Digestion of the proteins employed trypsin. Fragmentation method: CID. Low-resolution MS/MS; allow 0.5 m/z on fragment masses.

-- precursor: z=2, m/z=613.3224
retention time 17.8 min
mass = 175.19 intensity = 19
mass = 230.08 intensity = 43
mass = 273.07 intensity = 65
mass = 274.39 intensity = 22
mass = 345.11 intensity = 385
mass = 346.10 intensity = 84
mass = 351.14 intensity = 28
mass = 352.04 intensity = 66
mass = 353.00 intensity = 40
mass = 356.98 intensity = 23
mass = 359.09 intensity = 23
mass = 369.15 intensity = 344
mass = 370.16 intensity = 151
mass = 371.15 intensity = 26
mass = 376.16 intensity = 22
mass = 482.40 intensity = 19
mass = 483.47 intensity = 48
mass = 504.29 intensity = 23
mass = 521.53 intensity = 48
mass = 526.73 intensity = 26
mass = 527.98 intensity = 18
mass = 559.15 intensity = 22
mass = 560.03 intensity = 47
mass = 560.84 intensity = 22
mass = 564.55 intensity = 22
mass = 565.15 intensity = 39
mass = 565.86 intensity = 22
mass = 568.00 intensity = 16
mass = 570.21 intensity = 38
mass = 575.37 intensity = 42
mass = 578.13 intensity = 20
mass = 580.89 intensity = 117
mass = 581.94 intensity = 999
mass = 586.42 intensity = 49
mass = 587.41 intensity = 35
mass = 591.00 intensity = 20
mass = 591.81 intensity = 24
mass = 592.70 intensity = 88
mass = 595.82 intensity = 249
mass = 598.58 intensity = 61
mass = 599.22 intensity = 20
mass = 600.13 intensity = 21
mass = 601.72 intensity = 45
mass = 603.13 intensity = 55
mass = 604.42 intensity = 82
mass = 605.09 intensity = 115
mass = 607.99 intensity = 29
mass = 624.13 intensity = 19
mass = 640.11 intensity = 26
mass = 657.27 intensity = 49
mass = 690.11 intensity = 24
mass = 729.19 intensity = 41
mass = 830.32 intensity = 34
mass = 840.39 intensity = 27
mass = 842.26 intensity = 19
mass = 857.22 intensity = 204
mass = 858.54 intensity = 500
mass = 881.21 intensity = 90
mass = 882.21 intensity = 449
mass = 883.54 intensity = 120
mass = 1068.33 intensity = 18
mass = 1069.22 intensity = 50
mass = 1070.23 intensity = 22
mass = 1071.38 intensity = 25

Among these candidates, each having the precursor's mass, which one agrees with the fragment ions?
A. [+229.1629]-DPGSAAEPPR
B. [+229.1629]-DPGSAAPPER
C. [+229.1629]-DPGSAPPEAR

[+229.1629]-DPGSAAEPPR, labeled A. Count of matched b and y ions: 8 for A, 6 for B and 6 for C.

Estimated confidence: 0.95
Labelled peaks:
y1: 175.19
y3: 369.15
y9: 881.21
b1: 345.11
b4: 586.42
b5: 657.27
b7: 857.22
y3-H2O: 351.14
y3-NH3: 352.04
precursor-H2O(2+): 604.42
precursor-NH3(2+): 605.09